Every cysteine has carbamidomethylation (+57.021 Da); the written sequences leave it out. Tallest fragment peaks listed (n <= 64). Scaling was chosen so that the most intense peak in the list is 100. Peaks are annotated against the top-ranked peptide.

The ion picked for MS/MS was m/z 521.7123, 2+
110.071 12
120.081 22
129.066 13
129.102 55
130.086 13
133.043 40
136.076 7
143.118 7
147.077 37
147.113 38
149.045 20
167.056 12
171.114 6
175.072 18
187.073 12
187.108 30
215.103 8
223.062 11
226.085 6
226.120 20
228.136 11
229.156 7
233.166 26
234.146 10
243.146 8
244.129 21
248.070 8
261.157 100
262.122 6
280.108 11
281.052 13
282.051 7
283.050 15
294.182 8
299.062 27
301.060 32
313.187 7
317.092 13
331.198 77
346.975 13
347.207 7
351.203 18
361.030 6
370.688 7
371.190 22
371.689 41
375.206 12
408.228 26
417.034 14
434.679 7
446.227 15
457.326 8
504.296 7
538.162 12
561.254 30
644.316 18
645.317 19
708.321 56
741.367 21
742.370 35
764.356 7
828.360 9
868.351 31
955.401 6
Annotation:
| m/z | ion |
|---|---|
| 331.198 | y3 |
| 708.321 | y6 |
| 129.102 | y1-H2O |
| 133.043 | imm. C(cam) |
| 147.113 | y1 |
| 147.077 | a2 |
| 868.351 | y7 |
| 561.254 | y5 |
| 120.081 | imm. F |
| 175.072 | b2 |
| 446.227 | y4 |
| 317.092 | b3-H2O |
| 130.086 | y1-NH3 |
| 538.162 | internal CFDD |
| 234.146 | y2 |
| 215.103 | y4-NH3 2+ |
| 434.679 | y7 2+ |
| 313.187 | y3-H2O |
Peptide call: SSCFDDPSK (high, 99%)
Modifications: only the fixed ones; Formula: C42H63N11O18S; Calculated monoisotopic mass: 1041.4073 Da; Mass error: +2.6 ppm; Matched intensity: 39%; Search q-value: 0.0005; Protein: Methanethiol oxidase (selenbp1, Q6PHD9); Organism: Danio rerio; Neutral mass: 1041.410 Da; Specificity: one end was not made by the enzyme; Order not fixed by the main ion series: none

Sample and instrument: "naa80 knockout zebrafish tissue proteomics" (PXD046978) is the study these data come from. Sample from Danio rerio. Digest: trypsin. Fragmentation by HCD; spectra measured on Orbitrap Exploris 480.